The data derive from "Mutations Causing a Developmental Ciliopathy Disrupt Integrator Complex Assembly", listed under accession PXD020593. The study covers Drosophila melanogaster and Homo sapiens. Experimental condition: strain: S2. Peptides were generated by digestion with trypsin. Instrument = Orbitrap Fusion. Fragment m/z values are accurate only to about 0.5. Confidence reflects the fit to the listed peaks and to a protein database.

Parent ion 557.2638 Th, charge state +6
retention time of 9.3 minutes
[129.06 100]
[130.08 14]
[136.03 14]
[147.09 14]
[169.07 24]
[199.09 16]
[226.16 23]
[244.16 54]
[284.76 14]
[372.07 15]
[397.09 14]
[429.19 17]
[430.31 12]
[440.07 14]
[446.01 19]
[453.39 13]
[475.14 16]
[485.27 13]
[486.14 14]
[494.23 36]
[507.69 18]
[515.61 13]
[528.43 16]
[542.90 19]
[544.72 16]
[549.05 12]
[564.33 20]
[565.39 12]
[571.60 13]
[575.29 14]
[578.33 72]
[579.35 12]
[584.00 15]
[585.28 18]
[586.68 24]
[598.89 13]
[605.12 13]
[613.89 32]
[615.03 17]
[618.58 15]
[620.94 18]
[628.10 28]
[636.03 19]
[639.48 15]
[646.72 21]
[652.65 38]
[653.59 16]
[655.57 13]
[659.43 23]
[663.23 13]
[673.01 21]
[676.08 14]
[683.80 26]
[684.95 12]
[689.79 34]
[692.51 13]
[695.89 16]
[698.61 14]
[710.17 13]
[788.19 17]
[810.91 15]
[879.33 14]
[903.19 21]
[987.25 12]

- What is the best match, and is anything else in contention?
  1) KPESC(+57.02)GEKAPAVEPTHSTDASQKDDDEGKPK (confident, 99%)

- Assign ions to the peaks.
  147.09: y1 | 244.16: y2 | 372.07: y3 | 429.19: y4 | 810.91: y15^2+ | 879.33: y16^2+ | 652.65: y18^3+ | 987.25: b9 | 494.23: b9^2+ | 542.90: b10^2+ | 578.33: b11^2+ | 129.06: y1-H2O | 226.16: b2 or y2-H2O | 659.43: y12^2+ or b6 | 788.19: y7 or b7 | 903.19: y8 or b17^2+

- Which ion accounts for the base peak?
  The peak at m/z 129.06 is the ion y1-H2O, which here means the last residue (K), charge 1+ after loss of water.